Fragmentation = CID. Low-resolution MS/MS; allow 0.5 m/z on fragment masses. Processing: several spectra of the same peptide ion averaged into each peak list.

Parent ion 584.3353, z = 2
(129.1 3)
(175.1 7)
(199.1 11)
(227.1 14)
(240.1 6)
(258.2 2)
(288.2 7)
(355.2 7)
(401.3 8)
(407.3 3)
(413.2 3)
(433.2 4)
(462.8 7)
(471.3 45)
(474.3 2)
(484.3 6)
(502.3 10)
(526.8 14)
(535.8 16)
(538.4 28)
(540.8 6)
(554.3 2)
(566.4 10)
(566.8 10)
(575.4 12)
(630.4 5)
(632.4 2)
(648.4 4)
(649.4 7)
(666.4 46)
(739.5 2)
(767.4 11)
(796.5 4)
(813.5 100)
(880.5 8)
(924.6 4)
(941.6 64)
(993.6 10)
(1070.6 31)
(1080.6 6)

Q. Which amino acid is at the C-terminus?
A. Arginine, R.

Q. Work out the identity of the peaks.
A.
mz,ion
175.1,y1
288.2,y2
401.3,y3
538.4,y4
666.4,y5
813.5,y6
407.3,y6 2+
941.6,y7
471.3,y7 2+
1070.6,y8
535.8,y8 2+
227.1,b2
355.2,b3
502.3,b4
630.4,b5
767.4,b6
880.5,b7
993.6,b8
648.4,y5-H2O
649.4,y5-NH3
796.5,y6-NH3
924.6,y7-NH3
526.8,y8-H2O 2+
484.3,b4-H2O
199.1,a2
474.3,a4
739.5,a6
575.4,p-H2O 2+

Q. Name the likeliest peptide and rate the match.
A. PEKFQHILR (0.99)

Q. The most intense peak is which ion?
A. m/z 813.5 is assigned as y6, that is, the last 6 residues (FQHILR), charge 1+.

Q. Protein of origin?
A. Small ribosomal subunit protein uS13 (Rps18, P62271), residues 6 to 14.